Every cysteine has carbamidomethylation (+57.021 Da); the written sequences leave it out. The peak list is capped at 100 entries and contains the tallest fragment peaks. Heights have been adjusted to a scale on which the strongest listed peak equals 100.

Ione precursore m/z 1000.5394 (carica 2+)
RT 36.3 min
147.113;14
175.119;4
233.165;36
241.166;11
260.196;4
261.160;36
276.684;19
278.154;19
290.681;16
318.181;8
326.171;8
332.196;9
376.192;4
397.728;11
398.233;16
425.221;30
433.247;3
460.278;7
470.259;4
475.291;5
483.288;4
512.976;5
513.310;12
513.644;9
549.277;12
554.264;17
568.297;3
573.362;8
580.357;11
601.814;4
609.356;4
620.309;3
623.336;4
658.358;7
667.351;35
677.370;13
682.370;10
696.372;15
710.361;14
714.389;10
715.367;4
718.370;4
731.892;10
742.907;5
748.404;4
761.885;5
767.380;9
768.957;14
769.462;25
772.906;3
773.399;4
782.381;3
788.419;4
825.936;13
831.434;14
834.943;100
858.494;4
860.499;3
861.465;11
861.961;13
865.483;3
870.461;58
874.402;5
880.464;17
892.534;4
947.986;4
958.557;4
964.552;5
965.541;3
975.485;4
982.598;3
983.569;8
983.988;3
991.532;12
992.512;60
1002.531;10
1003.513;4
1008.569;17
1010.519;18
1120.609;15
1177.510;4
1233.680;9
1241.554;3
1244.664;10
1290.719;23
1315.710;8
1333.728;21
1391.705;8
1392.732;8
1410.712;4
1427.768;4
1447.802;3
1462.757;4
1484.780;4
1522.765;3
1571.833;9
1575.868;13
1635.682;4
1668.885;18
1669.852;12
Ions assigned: 147.113 [y(1)]; 233.165 [a(2)]; 261.160 [b(2)]; 278.154 [y(2)]; 326.171 [PLD internal]; 332.196 [b(3)]; 425.221 [y(3)]; 549.277 [PSGHGL internal]; 554.264 [y(4)]; 568.297 [PLDIE internal]; 658.358 [b(13)-H2O++]; 667.351 [y(5)]; 682.370 [a(7)]; 710.361 [b(7)]; 714.389 [y(12)++]; 715.367 [PLDIEF internal]; 742.907 [y(13)++]; 767.380 [b(8)]; 782.381 [y(6)]; 788.419 [b(15)++]; 825.936 [y(15)-H2O++]; 834.943 [y(15)++]; 861.465 [y(16)-H2O++]; 861.961 [b(16)++]; 870.461 [y(16)++]; 880.464 [b(9)]; 975.485 [y(8)-NH3]; 991.532 [p-H2O++]; 992.512 [y(8)]; 1008.569 [b(10)]; 1120.609 [y(9)]; 1233.680 [y(10)]; 1290.719 [y(11)]; 1315.710 [b(13)-H2O]; 1333.728 [b(13)]; 1427.768 [y(12)]; 1484.780 [y(13)]; 1571.833 [y(14)]; 1575.868 [b(15)]; 1668.885 [y(15)]
Candidate peptides: {"FIAPSGHGLKPLDIEFMK": 0.99}
Modified residues: none | Chemical formula: C94H146N22O24S | Calculated mass: 1999.0601 Da | Mass error: +2.1 ppm | Cleavages seen: 15 of 17 | Protein match: Septin-7 (SEPTIN7, Q16181)

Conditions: organism=Homo sapiens. The sample: run type: fraction series; strain: Hep3B; material: cells; health: hepatocellular carcinoma; method: Q Exactive, data-dependent LC-MS/MS; fraction: fraction 17. The spectra were recorded with HCD fragmentation.